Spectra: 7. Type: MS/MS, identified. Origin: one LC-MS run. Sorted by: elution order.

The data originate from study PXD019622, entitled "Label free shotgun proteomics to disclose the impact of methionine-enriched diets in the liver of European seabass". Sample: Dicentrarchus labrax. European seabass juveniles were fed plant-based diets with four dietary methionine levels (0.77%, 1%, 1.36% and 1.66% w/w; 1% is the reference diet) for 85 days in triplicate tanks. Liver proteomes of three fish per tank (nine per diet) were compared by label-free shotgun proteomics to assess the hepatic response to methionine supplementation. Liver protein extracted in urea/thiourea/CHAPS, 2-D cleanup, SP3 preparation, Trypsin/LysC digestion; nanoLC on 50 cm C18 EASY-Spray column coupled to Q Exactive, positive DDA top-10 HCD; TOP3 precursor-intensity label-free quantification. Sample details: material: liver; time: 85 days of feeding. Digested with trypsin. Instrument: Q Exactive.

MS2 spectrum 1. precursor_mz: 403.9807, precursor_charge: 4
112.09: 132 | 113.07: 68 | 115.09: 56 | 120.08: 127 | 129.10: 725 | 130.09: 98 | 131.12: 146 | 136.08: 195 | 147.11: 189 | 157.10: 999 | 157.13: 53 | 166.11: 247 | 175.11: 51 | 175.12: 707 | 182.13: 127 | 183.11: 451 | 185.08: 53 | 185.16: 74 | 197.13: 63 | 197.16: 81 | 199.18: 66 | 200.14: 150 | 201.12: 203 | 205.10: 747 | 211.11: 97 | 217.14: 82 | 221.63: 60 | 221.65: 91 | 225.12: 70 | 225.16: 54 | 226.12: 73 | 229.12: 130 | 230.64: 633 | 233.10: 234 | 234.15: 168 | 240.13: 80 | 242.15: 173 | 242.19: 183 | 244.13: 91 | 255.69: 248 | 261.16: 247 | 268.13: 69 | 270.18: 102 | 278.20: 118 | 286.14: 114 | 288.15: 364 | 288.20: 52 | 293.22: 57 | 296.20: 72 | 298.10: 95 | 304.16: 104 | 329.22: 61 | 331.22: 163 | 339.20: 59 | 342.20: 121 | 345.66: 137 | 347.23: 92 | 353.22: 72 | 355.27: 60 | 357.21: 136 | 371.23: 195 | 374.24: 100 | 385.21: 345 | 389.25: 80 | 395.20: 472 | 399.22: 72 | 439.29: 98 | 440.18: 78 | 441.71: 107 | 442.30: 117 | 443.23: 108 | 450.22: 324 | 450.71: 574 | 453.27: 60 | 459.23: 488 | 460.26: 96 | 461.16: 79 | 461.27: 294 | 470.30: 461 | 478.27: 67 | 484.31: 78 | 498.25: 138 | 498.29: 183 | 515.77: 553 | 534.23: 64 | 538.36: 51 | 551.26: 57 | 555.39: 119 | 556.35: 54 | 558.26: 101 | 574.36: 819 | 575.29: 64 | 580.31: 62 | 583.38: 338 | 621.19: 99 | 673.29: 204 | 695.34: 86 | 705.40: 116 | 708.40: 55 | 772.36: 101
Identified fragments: imm R-NH3 at 112.09, y2^2 at 166.11, y1 at 175.12, y3-H2O^2 at 221.63, b2-NH3 at 225.16, y3^2 at 230.64, b2 at 242.19, y4^2 at 288.15, y2 at 331.22, KEV-H2O internal at 339.20, EVI internal at 342.20, y5^2 at 345.66, b3-H2O at 353.22, KEV internal at 357.21, b3 at 371.23, y6^2 at 395.20, a4 at 442.30, y3-NH3 at 443.23, y7-H2O^2 at 450.22, y7-NH3^2 at 450.71, b4-NH3 at 453.27, y7^2 at 459.23, y3 at 460.26, b4 at 470.30, y8^2 at 515.77, a5 at 555.39, y4-NH3 at 558.26, y4 at 575.29, b5 at 583.38, y5-NH3 at 673.29, y6-NH3 at 772.36
Leading candidate: LKEVILQVDDERR
Reliability: 0.99
Competing matches: none
Protein match: Myosin-9 (LOC127357124, A0A8C4IEE6)
Protein's organism: Dicentrarchus labrax

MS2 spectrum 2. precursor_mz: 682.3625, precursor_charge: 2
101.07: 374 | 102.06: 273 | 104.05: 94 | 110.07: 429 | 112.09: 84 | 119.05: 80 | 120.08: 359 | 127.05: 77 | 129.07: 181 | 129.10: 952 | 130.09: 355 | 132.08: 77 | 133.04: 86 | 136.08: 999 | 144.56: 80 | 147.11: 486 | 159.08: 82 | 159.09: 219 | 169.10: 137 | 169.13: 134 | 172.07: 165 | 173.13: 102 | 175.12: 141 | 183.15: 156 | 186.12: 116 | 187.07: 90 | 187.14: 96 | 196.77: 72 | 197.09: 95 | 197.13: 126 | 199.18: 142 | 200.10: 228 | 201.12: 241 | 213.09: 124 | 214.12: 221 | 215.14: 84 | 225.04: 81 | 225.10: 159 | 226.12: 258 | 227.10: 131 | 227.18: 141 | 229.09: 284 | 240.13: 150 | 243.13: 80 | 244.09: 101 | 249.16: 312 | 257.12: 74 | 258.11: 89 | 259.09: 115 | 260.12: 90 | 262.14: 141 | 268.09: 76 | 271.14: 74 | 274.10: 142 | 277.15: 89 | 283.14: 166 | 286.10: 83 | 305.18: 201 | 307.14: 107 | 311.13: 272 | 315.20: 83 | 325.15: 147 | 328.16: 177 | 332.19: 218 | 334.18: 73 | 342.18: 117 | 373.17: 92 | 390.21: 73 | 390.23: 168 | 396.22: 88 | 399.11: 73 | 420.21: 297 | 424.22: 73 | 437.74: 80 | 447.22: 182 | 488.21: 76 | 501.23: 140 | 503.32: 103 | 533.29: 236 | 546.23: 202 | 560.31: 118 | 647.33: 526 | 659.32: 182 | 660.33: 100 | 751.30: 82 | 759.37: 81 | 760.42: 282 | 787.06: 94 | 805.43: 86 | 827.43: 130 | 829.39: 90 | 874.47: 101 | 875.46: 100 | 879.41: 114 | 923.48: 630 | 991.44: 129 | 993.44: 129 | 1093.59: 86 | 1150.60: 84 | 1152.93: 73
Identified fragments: y1-H2O at 129.10, y1-NH3 at 130.09, imm Y at 136.08, y1 at 147.11, a2 at 186.12, b2-NH3 at 197.09, y2-NH3 at 201.12, b2 at 214.12, NGG internal at 229.09, b3 at 271.14, b4-NH3 at 311.13, b4 at 328.16, y3 at 332.19, GIY internal at 334.18, NGGI internal at 342.18, IYL internal at 390.23, b5-NH3 at 424.22, y4 at 447.22, y5 at 560.31, y6 at 647.33, y7 at 760.42, y8 at 923.48, y10 at 1093.59, y11 at 1150.60
Leading candidate: VNGGIYLSIDNAK
Reliability: 0.99
Competing matches: none
Protein match: Keratin 15 (krt15, A0A8C4IKQ3)
Protein's organism: Dicentrarchus labrax

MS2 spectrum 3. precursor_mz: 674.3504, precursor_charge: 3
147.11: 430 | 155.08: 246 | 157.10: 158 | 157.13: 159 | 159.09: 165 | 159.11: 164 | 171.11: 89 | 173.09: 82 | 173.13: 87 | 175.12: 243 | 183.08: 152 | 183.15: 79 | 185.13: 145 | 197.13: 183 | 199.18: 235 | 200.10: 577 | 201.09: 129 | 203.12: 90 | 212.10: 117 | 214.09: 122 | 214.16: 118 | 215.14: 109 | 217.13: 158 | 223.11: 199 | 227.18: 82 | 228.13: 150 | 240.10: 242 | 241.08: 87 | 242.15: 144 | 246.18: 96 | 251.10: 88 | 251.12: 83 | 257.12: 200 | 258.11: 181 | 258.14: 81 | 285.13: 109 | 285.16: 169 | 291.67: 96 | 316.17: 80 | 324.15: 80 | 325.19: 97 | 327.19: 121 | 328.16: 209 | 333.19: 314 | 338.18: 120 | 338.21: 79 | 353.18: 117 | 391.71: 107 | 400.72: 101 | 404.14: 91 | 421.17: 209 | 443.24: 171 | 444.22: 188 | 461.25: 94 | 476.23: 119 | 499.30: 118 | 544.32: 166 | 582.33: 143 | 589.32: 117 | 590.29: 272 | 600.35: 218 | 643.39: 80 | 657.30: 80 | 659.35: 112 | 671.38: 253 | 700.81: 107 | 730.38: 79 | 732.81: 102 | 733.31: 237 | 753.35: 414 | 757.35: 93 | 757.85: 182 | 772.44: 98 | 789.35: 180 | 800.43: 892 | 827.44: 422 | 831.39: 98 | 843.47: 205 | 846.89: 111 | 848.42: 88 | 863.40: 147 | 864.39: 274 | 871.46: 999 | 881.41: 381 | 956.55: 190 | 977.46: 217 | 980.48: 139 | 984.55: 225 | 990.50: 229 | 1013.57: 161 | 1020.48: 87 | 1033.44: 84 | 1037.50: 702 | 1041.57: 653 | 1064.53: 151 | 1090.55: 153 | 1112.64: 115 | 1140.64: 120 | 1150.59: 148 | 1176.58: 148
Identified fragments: y1 at 147.11, TA-H2O internal at 155.08, GV internal at 157.10, AL-CO internal at 157.13, imm W at 159.09, LG internal at 171.11, TA internal at 173.09, AE-H2O internal at 183.08, AL internal at 185.13, TI-H2O internal at 197.13, AE internal at 201.09, IQ-CO internal at 214.16, TI internal at 215.14, VQ internal at 228.13, EQ-H2O internal at 240.10, IQ internal at 242.15, EQ internal at 258.11, GVQ internal at 285.16, b5-H2O^2 at 291.67, y2-NH3 at 316.17, b6-H2O^2 at 327.19, y2 at 333.19, b7-H2O^2 at 391.71, b7^2 at 400.72, QYE internal at 421.17, y3-H2O at 443.24, y3-NH3 at 444.22, y3 at 461.25, b4 at 499.30, b5-H2O at 582.33, y4 at 590.29, b5 at 600.35, a6 at 643.39, b6 at 671.38, y5 at 753.35, b7 at 800.43, a8 at 843.47, y6-H2O at 863.40, y6-NH3 at 864.39, b8 at 871.46, y6 at 881.41, a9 at 956.55, y7 at 980.48, b9 at 984.55, a10 at 1013.57, y8-NH3 at 1020.48, y8 at 1037.50, b10 at 1041.57, a11 at 1112.64, b11 at 1140.64, y9 at 1150.59
Leading candidate: RTIQTAEALGVQYEQWK
Reliability: 0.99
Competing matches: none

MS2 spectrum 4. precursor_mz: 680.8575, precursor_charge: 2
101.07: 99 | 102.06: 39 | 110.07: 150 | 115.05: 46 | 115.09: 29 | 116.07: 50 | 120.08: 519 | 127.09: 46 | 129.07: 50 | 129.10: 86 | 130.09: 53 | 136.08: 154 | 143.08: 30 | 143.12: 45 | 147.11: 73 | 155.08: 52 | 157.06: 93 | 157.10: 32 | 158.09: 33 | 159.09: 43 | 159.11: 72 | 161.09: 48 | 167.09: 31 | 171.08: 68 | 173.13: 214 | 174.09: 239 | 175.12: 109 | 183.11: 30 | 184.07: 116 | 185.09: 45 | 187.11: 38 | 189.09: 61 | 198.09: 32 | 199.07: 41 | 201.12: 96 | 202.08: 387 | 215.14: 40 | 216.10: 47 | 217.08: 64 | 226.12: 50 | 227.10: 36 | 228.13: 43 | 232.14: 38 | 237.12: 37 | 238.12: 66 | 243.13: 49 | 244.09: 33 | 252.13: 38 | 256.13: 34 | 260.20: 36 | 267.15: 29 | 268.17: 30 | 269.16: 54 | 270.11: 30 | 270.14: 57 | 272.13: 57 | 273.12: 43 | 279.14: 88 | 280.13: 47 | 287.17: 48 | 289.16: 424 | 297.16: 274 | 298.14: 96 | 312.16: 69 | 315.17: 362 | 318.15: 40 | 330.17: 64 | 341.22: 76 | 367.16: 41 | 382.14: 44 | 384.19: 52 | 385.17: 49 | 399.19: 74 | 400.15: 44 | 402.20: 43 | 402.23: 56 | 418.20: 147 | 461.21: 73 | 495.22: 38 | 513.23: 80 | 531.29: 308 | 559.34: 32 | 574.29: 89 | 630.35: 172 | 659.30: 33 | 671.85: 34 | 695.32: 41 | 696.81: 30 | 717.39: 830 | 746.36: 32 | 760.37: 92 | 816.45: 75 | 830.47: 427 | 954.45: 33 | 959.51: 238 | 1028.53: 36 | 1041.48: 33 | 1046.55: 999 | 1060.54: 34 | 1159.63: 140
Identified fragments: imm E at 102.06, GG internal at 115.05, y1-NH3 at 158.09, SV-CO internal at 159.11, SI-CO internal at 173.13, a2 at 174.09, y1 at 175.12, SI-H2O internal at 183.11, b2-H2O at 184.07, SV internal at 187.11, SE-H2O internal at 199.07, SI internal at 201.12, b2 at 202.08, EI-CO internal at 215.14, SE internal at 217.08, y2 at 232.14, EI internal at 243.13, EGG internal at 244.09, y3-NH3 at 272.13, a3 at 287.17, y3 at 289.16, b3-H2O at 297.16, b3-NH3 at 298.14, ISE-H2O internal at 312.16, b3 at 315.17, ISE internal at 330.17, b4-H2O at 384.19, b4-NH3 at 385.17, b4 at 402.20, y4 at 418.20, b5-H2O at 513.23, y5 at 531.29, y6 at 630.35, parent-H2O^2 at 671.85, y7 at 717.39, y8 at 830.47, y9 at 959.51, y10-H2O at 1028.53, y10 at 1046.55, y11 at 1159.63
Leading candidate: NSISEISVLEGGR
Reliability: 0.99
Competing matches: none
Probably mixed in: STFPSQGMYSGHWLGDNR/3 at m/z 680.64, with b2 at 189.09, y4 at 461.21, y5 at 574.29, y6 at 760.37, y8 at 954.45, y9 at 1041.48

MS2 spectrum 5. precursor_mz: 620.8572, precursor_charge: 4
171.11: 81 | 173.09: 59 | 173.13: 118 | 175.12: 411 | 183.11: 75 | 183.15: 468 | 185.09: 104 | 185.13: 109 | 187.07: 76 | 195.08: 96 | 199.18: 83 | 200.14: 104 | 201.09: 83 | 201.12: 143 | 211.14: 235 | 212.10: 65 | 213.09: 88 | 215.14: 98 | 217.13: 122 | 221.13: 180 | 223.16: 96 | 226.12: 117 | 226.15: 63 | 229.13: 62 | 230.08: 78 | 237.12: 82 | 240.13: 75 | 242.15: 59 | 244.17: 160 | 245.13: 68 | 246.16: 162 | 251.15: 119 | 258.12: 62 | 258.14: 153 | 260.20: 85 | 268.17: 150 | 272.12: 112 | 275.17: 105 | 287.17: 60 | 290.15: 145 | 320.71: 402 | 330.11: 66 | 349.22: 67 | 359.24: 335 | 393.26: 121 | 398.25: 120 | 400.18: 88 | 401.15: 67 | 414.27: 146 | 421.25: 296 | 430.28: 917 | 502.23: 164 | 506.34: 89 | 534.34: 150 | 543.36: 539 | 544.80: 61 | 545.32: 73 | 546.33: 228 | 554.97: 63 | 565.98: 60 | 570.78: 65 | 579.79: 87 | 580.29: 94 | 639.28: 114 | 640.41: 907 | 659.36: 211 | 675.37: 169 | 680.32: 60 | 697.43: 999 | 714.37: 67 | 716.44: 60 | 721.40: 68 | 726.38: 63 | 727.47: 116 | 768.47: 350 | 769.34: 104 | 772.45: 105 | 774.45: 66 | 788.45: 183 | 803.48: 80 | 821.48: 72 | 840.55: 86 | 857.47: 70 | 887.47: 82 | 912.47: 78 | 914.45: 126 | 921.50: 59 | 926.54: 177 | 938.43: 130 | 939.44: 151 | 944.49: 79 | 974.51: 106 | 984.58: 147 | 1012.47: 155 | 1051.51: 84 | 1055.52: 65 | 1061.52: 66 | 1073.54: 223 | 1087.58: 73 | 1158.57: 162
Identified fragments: b2 at 171.11, TA internal at 173.09, IS-CO internal at 173.13, y1 at 175.12, IS-H2O internal at 183.11, PL-CO internal at 183.15, LA internal at 185.13, IS internal at 201.12, PL internal at 211.14, IH-CO internal at 223.16, AGP internal at 226.12, y2-NH3 at 229.13, EK-H2O internal at 240.13, y2 at 246.16, IH internal at 251.15, EK internal at 258.14, PLG internal at 268.17, y6^2 at 320.71, y7^2 at 349.22, y3 at 359.24, a4 at 393.26, b4 at 421.25, y4 at 430.28, a5 at 506.34, b5 at 534.34, y5 at 543.36, y6 at 640.41, y7 at 697.43, b7-H2O at 716.44, b13^2 at 721.40, y8 at 768.47, b8-H2O at 803.48, b8 at 821.48, y10 at 926.54, b10 at 1087.58
Leading candidate: LGIHISLSHEKEPLGTAGPLALAR
Reliability: 0.99
Competing matches: none
Protein match: mannose-1-phosphate guanylyltransferase (gmppb, A0A8C4GGE3)
Protein's organism: Dicentrarchus labrax

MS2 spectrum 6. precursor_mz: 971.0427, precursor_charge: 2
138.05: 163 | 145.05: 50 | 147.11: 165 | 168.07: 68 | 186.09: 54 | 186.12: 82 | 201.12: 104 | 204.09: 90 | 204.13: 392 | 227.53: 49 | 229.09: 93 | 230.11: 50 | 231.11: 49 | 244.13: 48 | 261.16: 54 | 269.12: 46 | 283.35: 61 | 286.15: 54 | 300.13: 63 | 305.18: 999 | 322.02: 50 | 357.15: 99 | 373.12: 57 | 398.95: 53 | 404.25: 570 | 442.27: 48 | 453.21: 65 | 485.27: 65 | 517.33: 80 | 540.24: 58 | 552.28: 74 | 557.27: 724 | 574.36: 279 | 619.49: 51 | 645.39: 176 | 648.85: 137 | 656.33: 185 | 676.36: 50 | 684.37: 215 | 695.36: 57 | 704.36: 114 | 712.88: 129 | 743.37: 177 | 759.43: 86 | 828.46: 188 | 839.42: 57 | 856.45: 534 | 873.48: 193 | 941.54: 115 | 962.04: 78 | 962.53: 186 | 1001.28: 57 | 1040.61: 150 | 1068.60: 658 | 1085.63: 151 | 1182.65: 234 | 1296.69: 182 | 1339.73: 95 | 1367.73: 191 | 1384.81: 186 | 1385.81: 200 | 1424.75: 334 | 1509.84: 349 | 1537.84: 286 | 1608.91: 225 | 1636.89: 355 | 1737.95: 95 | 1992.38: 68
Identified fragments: y1 at 147.11, NA internal at 186.09, y2-H2O at 186.12, SI internal at 201.12, y2 at 204.13, NN internal at 229.09, b2-NH3 at 269.12, b2 at 286.15, NNA internal at 300.13, y3 at 305.18, NNAG internal at 357.15, y4 at 404.25, b9^2 at 485.27, y5 at 517.33, b5-NH3 at 540.24, b5 at 557.27, y6 at 574.36, y7 at 645.39, b12^2 at 648.85, b6 at 656.33, b13^2 at 684.37, b14-NH3^2 at 704.36, b14^2 at 712.88, b7 at 743.37, y8 at 759.43, a8 at 828.46, b8-NH3 at 839.42, b8 at 856.45, y9 at 873.48, parent-H2O^2 at 962.04, parent-NH3^2 at 962.53, a10 at 1040.61, b10 at 1068.60, y11 at 1085.63, b11 at 1182.65, b12 at 1296.69, a13 at 1339.73, b13 at 1367.73, y14 at 1384.81, y14 iso1 at 1385.81, b14 at 1424.75, a15 at 1509.84, b15 at 1537.84, a16 at 1608.91, b16 at 1636.89, b17 at 1737.95
Leading candidate: REVGDVSILVNNAGIVTGK
Reliability: 0.99
Competing matches: none
Protein match: Epidermal retinal dehydrogenase 2 (LOC127370060, A0A8P4K722)
Protein's organism: Dicentrarchus labrax

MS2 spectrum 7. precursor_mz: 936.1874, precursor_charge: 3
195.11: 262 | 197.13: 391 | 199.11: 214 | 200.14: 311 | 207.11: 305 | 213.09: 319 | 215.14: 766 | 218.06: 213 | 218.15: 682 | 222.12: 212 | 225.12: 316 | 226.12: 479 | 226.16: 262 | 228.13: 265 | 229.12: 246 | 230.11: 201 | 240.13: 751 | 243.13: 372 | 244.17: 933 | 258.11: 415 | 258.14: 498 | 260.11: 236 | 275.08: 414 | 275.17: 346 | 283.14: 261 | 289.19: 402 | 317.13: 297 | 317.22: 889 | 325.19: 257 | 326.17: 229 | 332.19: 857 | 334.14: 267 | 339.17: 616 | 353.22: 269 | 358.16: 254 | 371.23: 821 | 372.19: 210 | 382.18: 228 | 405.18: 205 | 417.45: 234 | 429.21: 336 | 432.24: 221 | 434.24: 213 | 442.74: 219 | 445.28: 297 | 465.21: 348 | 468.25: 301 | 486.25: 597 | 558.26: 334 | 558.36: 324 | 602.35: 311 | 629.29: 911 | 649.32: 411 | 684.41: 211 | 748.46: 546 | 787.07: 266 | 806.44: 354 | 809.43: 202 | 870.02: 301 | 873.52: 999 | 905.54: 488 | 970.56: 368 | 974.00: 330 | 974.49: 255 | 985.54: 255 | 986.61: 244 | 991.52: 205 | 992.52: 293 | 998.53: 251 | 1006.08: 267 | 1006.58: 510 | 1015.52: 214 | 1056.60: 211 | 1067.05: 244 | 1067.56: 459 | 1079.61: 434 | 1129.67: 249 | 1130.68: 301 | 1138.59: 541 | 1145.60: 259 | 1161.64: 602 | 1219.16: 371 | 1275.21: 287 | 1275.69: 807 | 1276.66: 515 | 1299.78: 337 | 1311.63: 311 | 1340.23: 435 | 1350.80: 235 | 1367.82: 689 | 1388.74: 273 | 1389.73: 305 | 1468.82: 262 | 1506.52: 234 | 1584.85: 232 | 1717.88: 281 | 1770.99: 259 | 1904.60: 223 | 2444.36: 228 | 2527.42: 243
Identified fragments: y2-H2O at 200.14, y2 at 218.15, LGG internal at 228.13, b2-H2O at 240.13, b2 at 258.14, y3 at 275.17, y4 at 332.19, b3-H2O at 353.22, ELD internal at 358.16, b3 at 371.23, YFA internal at 382.18, y5 at 445.28, b4-H2O at 468.25, b4 at 486.25, y6 at 558.36, b5 at 649.32, y13^2 at 684.41, y14^2 at 748.46, y18^2 at 970.56, y10 at 986.61, y19^2 at 1006.08, y19^2 iso1 at 1006.58, y20^2 at 1079.61, y23^2 at 1275.21, b11 at 1311.63, y13 at 1367.82
Leading candidate: KELDYFAMALEKPQRPFLAILGGAK
Reliability: 0.90
Competing matches: none
Protein match: Phosphoglycerate kinase (pgk1, A0A8C4IFY6)
Protein's organism: Dicentrarchus labrax